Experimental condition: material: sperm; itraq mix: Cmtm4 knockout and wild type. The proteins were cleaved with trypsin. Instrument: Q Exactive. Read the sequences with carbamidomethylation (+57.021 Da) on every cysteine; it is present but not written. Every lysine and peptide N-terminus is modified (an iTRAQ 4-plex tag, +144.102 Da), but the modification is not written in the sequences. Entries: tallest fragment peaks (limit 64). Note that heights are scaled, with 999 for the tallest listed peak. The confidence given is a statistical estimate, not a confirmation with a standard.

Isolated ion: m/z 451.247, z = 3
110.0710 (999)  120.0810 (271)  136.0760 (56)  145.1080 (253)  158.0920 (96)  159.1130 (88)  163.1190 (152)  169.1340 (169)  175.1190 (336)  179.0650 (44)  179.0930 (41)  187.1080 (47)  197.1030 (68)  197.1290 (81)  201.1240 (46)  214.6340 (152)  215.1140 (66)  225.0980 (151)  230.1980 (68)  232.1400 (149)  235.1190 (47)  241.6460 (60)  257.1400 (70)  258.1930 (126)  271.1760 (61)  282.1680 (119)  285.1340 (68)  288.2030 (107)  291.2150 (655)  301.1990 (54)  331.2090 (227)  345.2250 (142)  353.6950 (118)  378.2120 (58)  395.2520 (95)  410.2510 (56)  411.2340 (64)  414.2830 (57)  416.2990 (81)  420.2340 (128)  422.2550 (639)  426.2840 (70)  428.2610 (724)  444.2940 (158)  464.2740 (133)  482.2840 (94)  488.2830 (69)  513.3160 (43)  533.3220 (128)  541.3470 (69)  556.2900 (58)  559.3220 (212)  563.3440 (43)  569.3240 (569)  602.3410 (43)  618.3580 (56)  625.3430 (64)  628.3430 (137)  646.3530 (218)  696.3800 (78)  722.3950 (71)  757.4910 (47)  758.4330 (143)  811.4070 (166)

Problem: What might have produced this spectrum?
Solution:
1. LSVN[Deamidated]SHFMK [99%]

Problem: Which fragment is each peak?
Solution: 110.07 -> imm H, 291.22 -> y1, 422.26 -> y2, 569.32 -> y3, 120.08 -> imm F, 145.11 -> intact tag, 646.35 -> b5, 559.32 -> b4, 444.29 -> b3, 225.10 -> internal SH, 345.23 -> b2, 628.34 -> b5-18, 258.19 -> b1, 353.70 -> y4^2, 159.11 -> internal SV-28, 416.30 -> a3, 426.28 -> b3-18, 257.14 -> internal HF-28, 197.10 -> internal SH-28, 285.13 -> internal HF, 230.20 -> a1, 618.36 -> a5, 187.11 -> internal SV

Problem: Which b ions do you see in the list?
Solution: b1, b2, b3, b4 and b5.

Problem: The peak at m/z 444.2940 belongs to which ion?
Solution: m/z 444.2940, ion b3, the first 3 residues (LSV), charge 1+.